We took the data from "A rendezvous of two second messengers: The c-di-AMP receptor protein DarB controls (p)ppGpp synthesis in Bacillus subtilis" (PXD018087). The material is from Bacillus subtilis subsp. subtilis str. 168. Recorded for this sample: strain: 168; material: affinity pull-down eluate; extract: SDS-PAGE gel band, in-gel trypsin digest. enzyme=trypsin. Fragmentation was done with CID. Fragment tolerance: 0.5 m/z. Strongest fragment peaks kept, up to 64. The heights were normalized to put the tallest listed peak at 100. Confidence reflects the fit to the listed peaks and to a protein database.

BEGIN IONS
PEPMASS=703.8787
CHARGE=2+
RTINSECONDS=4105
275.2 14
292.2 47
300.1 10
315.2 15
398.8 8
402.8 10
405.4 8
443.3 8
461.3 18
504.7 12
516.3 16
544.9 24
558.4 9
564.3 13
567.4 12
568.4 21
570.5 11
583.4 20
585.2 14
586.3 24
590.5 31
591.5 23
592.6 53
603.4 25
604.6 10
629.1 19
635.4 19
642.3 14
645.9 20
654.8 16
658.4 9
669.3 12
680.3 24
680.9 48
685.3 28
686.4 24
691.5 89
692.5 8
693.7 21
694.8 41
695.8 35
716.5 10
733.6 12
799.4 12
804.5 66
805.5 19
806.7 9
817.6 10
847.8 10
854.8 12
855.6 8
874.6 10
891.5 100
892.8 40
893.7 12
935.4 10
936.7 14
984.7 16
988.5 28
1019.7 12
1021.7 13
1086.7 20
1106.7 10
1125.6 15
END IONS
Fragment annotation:
| m/z | ion |
|---|---|
| 891.5 | y8 |
| 691.5 | y6 |
| 804.5 | y7 |
| 694.8 | precursor-H2O++ |
| 590.5 | y5 |
| 603.4 | b5 |
| 586.3 | b5-NH3 |
| 805.5 | y7 M+1 |
| 461.3 | y4 |
| 516.3 | b4 |
| 275.2 | y2 |
| 1019.7 | y9 |
| 604.6 | b5 M+1 |
| 402.8 | y7++ |
| 716.5 | b6 |
| 817.6 | b7 |
| 443.3 | y4-H2O |
| 692.5 | y6 M+1 |
Shortlist:
* [-17.0265]-QIYQSITESVKK - very high, 99%
Modifications: cyclisation to pyroglutamate on the N-terminus; Molecular formula: C63H103N15O21; Monoisotopic mass: 1405.7453 Da; Mass error: -1.7 ppm; Bonds covered: 7 of 11; Taxon: Bacillus subtilis; Precursor neutral mass: 1405.743 Da; Order not shown by the fragments: Q1-Y3, S9-V10